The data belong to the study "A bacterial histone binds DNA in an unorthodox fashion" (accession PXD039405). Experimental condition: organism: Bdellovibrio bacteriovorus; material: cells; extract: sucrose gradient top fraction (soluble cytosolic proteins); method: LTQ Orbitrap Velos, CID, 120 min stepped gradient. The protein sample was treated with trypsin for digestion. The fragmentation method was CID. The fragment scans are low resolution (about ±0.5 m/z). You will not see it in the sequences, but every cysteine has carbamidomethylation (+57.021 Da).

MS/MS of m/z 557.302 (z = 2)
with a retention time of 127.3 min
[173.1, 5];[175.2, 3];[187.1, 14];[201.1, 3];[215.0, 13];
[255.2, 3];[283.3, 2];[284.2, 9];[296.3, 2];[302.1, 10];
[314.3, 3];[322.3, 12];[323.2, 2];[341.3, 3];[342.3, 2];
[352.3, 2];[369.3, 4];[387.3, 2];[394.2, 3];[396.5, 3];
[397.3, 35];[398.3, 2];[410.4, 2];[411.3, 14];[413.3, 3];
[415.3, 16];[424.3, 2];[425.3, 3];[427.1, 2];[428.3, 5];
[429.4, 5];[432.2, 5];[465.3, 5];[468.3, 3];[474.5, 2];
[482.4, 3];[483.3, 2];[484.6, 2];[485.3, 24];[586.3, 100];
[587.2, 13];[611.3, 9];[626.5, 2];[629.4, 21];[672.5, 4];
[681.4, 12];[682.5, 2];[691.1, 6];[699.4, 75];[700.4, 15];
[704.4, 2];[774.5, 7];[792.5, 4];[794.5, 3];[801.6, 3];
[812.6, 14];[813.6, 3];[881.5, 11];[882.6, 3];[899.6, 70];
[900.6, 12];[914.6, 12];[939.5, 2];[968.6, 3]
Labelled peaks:
y1 175.2
y2 322.3
y3 485.3
y4 586.3
y5 699.4
y6 812.6
y7 899.6
b2 215.0
b3 302.1
b4 415.3
b6 629.4
b7 792.5
b8 939.5
y3-17 468.3
y5-18 681.4
y6-18 794.5
y7-18 881.5
b3-18 284.2
b4-18 397.3
b6-18 611.3
b7-18 774.5
a2 187.1
b4-18 13C 398.3
y4 13C 587.2
y5 13C 700.4
y6 13C 813.6
y7 13C 900.6
Leading candidate: DVSLLTYFR (confident, 99%)
Modifications: none; Molecular formula: C52H80N12O15; Calculated mass: 1112.5866 Da; Cleavages seen: 7 of 8; Measured neutral mass: 1112.589 Da; Order not fixed by the main ion series: D1-V2